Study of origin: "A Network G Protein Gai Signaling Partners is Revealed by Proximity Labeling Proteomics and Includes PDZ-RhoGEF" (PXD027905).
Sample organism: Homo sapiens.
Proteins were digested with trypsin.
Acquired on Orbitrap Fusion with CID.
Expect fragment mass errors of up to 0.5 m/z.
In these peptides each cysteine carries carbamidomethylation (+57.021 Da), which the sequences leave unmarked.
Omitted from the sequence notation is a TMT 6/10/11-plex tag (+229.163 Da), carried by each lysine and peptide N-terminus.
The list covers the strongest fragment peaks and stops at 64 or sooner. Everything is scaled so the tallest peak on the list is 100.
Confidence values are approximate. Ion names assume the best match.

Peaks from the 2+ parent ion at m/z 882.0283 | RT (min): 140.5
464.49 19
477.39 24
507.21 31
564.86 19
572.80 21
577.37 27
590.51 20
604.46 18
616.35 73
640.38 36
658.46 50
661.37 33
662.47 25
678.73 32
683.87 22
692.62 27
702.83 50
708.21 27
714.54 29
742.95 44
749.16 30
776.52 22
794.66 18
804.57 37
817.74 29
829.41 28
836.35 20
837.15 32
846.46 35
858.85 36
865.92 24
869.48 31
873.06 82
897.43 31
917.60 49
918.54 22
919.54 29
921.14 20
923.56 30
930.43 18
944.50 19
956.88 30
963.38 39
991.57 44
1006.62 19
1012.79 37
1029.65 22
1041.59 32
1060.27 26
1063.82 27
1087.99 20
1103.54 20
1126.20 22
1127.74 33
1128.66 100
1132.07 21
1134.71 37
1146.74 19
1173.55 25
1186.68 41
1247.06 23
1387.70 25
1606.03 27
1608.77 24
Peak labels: 477.39 = y2, 577.37 = b3, 658.46 = y10^2, 661.37 = y4, 829.41 = y6-NH3, 846.46 = y6, 873.06 = precursor-H2O^2, 917.60 = b6, 918.54 = b6+i, 1173.55 = b9, 1186.68 = y9, 1387.70 = b11
Assignment: AFENLLGQALTK
Reliability: almost certain
Lower-ranked matches: none found
PTMs: only the fixed ones; Chemical formula: C75[13C]8H137N17[15N]2O22; Theoretical neutral mass: 1762.0395 Da; Bonds covered: 7 of 11; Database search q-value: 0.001